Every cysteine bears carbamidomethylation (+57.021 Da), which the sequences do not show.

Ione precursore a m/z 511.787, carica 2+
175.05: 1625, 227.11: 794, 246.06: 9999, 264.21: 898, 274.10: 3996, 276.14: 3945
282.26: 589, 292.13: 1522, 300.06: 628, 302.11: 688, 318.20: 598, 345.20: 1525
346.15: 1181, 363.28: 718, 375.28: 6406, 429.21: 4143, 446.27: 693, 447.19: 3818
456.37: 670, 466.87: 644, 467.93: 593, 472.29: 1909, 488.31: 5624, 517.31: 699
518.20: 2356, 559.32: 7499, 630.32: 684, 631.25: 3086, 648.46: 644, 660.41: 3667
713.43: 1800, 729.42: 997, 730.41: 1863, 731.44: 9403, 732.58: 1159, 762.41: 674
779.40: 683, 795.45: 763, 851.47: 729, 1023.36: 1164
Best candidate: QYATALVTR (99%)
Modifications: none; Formula: C45H75N13O14; Explained intensity: 68%; Observed mass: 1021.559 Da; Order not shown by the fragments: Q1-Y2
Interpreted peaks: 731.44 is y7, 559.32 is y5, 375.28 is y3, 488.31 is y4, 274.10 is b2-H2O, 276.14 is y2, 447.19 is b4-NH3, 660.41 is y6, 518.20 is b5-NH3, 730.41 is b7-NH3, 713.43 is y7-H2O, 175.05 is y1, 345.20 is b3-H2O, 292.13 is b2, 732.58 is y7 M+1, 729.42 is b7-H2O, 264.21 is a2, 363.28 is b3, 517.31 is b5-H2O, 446.27 is b4-H2O, 630.32 is b6-H2O, 648.46 is b6

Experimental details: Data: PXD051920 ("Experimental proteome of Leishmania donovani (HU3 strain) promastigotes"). The material is from Leishmania donovani. Experimental condition: strain: HU3; material: promastigote cells; time: mid-logarithmic growth phase; medium: RPMI with 10% fetal bovine serum and hemin. Digestion of the proteins employed trypsin. The experiment used LTQ Orbitrap Velos as its mass spectrometer. Low-resolution MS/MS; allow 0.5 m/z on fragment masses.